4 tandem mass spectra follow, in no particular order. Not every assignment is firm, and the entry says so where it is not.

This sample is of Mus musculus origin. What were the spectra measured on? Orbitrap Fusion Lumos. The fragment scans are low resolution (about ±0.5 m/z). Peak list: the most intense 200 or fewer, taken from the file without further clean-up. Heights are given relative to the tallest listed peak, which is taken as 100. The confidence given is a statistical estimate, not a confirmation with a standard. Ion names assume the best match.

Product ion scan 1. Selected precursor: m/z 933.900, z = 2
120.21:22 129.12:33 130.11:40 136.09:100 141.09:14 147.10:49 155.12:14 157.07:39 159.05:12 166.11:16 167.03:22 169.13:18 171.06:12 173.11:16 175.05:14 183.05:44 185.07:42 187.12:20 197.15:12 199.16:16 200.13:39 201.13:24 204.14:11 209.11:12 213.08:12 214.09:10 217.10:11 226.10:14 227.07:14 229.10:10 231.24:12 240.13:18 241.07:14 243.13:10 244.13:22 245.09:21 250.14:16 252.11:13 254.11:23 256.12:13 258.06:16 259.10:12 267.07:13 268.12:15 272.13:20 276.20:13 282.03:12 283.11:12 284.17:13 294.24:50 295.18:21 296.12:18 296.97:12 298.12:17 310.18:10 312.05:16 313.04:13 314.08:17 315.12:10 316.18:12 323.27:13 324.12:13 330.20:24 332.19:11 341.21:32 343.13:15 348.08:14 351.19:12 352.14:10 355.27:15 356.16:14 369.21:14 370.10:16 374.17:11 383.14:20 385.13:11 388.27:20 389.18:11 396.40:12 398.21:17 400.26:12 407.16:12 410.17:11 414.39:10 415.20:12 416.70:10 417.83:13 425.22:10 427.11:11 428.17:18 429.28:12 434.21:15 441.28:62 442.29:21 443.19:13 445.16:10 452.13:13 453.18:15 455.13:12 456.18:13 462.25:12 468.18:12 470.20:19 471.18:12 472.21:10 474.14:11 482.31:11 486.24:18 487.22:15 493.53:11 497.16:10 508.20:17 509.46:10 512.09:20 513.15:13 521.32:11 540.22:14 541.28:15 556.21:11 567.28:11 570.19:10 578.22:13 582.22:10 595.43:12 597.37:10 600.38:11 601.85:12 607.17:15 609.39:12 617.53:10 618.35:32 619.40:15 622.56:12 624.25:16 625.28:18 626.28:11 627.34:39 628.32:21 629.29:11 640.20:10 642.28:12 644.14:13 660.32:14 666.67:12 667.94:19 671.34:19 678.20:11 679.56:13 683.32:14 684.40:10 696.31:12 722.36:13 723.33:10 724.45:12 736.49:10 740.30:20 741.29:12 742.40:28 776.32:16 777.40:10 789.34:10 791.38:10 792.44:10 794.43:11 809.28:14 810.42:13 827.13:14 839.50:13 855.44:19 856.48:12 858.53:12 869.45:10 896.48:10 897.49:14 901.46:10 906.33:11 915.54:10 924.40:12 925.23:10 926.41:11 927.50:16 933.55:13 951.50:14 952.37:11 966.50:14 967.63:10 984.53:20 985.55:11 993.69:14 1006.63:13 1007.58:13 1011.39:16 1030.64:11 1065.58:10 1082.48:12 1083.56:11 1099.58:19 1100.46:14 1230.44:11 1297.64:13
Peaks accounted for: -
Match: unidentified

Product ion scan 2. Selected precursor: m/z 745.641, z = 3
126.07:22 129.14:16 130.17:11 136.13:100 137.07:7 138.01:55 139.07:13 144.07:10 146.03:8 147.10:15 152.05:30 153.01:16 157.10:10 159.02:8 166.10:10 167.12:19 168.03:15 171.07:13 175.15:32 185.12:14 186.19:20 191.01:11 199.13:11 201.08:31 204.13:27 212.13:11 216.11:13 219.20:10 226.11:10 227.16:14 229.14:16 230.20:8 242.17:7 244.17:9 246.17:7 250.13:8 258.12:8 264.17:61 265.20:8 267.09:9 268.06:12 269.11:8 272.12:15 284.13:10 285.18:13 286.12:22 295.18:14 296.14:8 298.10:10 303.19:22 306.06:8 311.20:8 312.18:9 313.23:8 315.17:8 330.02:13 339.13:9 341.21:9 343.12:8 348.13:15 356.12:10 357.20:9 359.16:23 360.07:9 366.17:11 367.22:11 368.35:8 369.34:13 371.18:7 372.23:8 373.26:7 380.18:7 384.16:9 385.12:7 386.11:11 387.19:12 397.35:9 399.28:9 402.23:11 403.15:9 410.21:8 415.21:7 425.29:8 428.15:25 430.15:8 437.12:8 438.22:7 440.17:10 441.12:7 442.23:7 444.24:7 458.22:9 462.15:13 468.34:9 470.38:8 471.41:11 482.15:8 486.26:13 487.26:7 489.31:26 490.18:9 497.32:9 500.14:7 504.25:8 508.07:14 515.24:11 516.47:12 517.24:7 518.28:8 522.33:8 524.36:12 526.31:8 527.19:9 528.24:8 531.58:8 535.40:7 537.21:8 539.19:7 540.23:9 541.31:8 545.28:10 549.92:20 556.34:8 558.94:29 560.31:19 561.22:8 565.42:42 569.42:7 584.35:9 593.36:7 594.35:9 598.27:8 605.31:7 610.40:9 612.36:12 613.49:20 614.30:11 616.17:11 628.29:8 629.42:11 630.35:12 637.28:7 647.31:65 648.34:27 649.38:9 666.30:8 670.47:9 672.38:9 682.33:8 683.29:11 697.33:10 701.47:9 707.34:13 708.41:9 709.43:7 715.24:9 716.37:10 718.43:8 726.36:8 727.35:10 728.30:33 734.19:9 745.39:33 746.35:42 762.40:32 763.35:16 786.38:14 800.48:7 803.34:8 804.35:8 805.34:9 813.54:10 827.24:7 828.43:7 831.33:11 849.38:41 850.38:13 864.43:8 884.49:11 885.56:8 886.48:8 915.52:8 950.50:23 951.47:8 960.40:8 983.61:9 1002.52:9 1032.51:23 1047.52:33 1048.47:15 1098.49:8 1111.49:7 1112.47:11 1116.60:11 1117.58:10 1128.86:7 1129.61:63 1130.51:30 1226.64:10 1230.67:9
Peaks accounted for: y1 = 175.15, y2 = 303.19, y3 = 402.23, y4 = 489.31, y5 = 560.31, y6 = 647.31, y7 = 762.40, y8 = 849.38, y9 = 950.50, y10 = 1047.52, b2 = 219.20, b5 = 504.25, b6 = 605.31, y1-H2O = 157.10, y2-H2O = 285.18, y6-NH3 = 630.35, y11-H3PO4 = 1116.60, b2-H2O = 201.08, b3-H2O = 298.10, y4 13C = 490.18, y5 13C = 561.22, y6 13C = 648.34, y8 13C = 850.38, y9 13C = 951.47, y10 13C = 1048.47, y11-H3PO4 13C = 1117.58
Match: MSPMGTASGSNS[Phospho]PTSDSASVQR (70%); alternatively MS[Phospho]PMGTASGSNSPTSDSASVQR (15%); alternatively MSPMGTAS[Phospho]GSNSPTSDSASVQR (5%); alternatively MSPMGTASGS[Phospho]NSPTSDSASVQR (5%)

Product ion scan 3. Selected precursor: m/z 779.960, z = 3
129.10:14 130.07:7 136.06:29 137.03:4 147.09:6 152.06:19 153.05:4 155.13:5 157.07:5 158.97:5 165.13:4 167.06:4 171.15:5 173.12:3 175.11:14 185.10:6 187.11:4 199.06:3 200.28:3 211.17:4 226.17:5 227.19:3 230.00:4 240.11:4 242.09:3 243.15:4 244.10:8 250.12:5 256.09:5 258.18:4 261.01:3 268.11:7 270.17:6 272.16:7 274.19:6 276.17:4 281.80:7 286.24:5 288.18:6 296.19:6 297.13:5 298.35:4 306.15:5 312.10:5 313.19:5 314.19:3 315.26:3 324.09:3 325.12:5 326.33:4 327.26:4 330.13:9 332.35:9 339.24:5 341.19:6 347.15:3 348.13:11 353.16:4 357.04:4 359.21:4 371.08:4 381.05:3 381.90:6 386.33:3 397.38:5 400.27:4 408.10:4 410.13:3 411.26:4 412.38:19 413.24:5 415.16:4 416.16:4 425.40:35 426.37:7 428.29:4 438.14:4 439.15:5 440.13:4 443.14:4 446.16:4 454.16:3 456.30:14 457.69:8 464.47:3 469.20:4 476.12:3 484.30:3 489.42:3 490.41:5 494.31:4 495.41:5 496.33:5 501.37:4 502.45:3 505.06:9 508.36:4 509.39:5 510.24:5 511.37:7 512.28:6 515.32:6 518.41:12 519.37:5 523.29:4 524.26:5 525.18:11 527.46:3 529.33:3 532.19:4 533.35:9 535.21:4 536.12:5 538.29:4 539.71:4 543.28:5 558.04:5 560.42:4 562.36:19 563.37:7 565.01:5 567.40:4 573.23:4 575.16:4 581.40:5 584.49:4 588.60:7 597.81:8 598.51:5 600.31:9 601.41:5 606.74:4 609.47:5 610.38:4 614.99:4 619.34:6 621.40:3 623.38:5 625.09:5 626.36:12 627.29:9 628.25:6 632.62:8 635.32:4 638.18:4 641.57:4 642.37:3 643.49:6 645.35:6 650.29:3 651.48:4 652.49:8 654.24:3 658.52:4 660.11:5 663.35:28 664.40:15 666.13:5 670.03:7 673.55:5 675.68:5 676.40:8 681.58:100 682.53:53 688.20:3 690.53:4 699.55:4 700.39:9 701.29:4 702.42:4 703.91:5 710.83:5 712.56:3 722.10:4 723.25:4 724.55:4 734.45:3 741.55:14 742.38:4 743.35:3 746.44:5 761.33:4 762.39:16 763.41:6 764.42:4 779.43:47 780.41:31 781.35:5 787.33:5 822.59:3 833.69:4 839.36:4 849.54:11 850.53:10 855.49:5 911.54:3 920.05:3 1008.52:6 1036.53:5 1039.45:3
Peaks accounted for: -
Match: no reliable match

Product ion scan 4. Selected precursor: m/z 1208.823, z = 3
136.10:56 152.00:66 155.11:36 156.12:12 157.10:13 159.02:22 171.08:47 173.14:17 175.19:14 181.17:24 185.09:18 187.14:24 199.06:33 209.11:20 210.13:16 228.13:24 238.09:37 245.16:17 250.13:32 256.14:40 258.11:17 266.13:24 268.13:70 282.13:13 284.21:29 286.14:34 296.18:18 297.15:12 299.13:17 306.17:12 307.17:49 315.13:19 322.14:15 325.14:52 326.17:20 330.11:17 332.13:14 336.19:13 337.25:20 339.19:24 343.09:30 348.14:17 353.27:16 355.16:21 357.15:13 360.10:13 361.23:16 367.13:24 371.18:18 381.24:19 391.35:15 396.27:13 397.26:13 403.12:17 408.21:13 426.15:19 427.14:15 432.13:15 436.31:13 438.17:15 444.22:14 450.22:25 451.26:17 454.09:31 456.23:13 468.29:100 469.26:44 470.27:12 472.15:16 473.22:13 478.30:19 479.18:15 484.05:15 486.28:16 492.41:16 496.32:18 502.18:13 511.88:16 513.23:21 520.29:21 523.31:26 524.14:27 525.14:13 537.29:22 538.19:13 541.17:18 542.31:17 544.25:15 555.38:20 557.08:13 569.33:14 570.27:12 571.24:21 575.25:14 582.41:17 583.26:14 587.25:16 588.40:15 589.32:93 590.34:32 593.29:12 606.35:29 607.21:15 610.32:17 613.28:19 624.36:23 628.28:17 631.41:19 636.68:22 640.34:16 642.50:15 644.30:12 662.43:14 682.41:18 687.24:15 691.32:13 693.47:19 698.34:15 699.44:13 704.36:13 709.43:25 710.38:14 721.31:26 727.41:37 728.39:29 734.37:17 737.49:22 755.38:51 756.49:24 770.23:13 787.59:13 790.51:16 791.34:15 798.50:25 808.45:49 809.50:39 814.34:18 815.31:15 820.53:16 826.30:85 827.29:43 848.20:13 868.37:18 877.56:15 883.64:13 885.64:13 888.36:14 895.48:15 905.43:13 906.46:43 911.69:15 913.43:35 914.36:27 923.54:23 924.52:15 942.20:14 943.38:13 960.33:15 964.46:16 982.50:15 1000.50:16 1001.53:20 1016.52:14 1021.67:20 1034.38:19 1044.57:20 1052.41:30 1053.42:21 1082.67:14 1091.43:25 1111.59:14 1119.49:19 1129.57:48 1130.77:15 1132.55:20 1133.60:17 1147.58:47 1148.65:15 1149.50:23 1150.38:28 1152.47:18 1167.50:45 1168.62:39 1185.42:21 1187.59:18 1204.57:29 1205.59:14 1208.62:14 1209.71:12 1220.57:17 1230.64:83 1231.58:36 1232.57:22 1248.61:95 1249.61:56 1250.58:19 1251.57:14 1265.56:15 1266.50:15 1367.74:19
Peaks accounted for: -
Match: unassigned